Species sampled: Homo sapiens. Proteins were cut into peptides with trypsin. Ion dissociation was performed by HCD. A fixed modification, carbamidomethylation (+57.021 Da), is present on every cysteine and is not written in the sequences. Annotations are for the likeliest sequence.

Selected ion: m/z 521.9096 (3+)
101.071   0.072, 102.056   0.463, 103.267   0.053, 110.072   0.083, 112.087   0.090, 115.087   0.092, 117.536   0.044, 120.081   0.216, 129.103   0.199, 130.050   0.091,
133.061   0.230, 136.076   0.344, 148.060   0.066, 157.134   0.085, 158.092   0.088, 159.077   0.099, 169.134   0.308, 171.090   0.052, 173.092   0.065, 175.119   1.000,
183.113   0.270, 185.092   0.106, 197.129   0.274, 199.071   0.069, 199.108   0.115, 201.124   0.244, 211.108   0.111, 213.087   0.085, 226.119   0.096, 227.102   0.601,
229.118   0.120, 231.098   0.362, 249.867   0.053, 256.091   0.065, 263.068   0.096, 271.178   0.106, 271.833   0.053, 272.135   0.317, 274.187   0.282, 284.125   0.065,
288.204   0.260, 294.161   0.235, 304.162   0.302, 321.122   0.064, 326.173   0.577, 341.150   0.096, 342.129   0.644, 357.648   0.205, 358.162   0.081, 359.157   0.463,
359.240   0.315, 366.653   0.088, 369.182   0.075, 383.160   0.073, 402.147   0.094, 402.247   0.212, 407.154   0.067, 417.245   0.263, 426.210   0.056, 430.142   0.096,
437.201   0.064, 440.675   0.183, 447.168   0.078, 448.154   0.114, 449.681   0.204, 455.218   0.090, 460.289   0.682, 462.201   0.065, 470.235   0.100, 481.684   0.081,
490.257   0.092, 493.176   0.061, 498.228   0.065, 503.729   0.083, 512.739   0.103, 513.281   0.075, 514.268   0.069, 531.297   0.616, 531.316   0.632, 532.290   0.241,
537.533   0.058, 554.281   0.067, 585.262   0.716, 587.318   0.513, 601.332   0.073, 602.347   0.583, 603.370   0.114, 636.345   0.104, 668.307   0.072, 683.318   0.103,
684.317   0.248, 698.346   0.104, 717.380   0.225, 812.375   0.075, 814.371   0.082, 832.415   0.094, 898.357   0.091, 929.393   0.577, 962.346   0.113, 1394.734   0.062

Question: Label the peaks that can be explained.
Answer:
Imm-R-NH3 112.087
y1-NH3 158.092
y1 175.119
y2-NH3 271.178
b2 272.135
b5-H2O^2 284.125
y2 288.204
b6-H2O^2 357.648
internal-DAAT 359.157
y3 359.240
b6^2 366.653
b3 369.182
y4 460.289
b4 470.235
b8^2 481.684
y5 531.316
b5 585.262
y7 717.380
y8 832.415
b8-CH4SO 898.357
b8 962.346

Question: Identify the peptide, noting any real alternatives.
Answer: RDPTDM[Oxidation]DDAATALR
Est. probability: 99%

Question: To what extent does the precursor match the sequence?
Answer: Calc. m/z 521.9071, error +4.8 ppm.

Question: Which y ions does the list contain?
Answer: y1, y2, y3, y4, y5, y7 and y8.